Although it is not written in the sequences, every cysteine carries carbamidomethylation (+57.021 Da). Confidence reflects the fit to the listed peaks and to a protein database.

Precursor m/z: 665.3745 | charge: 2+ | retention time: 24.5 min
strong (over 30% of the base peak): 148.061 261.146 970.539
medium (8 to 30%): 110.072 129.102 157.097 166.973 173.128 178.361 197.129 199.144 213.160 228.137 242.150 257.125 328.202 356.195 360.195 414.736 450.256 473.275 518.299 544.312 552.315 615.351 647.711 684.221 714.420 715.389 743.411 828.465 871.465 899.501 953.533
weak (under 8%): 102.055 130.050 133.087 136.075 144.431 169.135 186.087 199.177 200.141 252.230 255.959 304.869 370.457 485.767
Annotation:
- 148.061: y1+
- 261.146: y2+
- 157.097: b2+
- 228.137: b3+
- 356.195: b5+
- 552.315: b7+
- 715.389: b8+
- 828.465: b9+
- 899.501: b10+
- 970.539: b11+
- 130.050: y1-H2O+
- 129.102: a2+
- 200.141: a3+
- 328.202: a5+
- 169.135: PV-CO internal
- 186.087: GAG internal
- 197.129: PV internal
- 213.160: VL internal
- 242.150: AAV internal
- 257.125: GAGA internal
- 360.195: PVY internal
- 473.275: PVYL internal
- 544.312: PVYLA internal
- 615.351: PVYLAA internal
- 102.055: Imm-E
- 136.075: Imm-Y
Likeliest peptide: VGAGAPVYLAAVLE
ID confidence: 99%
Other contenders: none close
Mods: none
Formula: C62H100N14O18
Monoisotopic mass: 1328.7340 Da
Mass error: +0.3 ppm
Matched intensity: 62%
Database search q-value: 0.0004
Termini: one end was not made by the enzyme

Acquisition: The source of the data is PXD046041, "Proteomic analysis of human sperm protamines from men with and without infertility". The biological material was derived from Homo sapiens. Sample details: material: sperm; extract: acid-extracted protamines, gel bands of protamine 1 and 2. Peptides were generated by digestion with trypsin. The instrument in this experiment was Orbitrap Fusion Lumos.